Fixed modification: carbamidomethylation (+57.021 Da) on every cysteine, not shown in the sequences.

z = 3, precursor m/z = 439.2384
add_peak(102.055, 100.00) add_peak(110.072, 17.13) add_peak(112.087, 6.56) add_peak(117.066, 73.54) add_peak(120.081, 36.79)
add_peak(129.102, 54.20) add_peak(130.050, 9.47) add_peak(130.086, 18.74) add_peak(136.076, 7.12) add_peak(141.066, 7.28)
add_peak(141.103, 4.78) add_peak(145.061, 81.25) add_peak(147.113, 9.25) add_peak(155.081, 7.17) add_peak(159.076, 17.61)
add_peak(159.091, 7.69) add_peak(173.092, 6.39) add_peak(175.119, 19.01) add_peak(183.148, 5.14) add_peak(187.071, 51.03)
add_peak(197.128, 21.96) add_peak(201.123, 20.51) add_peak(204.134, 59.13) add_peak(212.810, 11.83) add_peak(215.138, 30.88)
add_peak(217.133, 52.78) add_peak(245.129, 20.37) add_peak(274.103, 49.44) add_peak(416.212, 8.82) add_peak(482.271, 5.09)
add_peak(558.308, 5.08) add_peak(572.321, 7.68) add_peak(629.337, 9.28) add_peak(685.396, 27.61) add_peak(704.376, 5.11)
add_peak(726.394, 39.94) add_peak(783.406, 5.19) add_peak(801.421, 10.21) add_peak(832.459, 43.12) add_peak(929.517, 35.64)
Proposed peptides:
1. SGELPFLRPDGK, probability 0.99
PTMs: none; Monoisotopic mass: 1314.6932 Da; Error: +0.1 ppm; Bond coverage: 9 of 11; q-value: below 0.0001; Observed mass: 1314.693 Da
Annotated peaks: immonium E = 102.06 | immonium R-NH3 = 112.09 | a2 = 117.07 | immonium F = 120.08 | y1-H2O = 129.10 | y1-NH3 = 130.09 | b2 = 145.06 | y1 = 147.11 | GE-CO internal = 159.08 | GE internal = 187.07 | y2 = 204.13 | PF-CO internal = 217.13 | PF internal = 245.13 | b3 = 274.10 | y4 = 416.21 | LRPD internal = 482.27 | y5 = 572.32 | y6 = 685.40 | b7-H2O = 726.39 | y7 = 832.46 | y8 = 929.52

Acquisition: Source species: Microbacterium sp. LEw-1055. Sample details: strain: Viu22. enzyme=trypsin. Acquired on Q Exactive HF.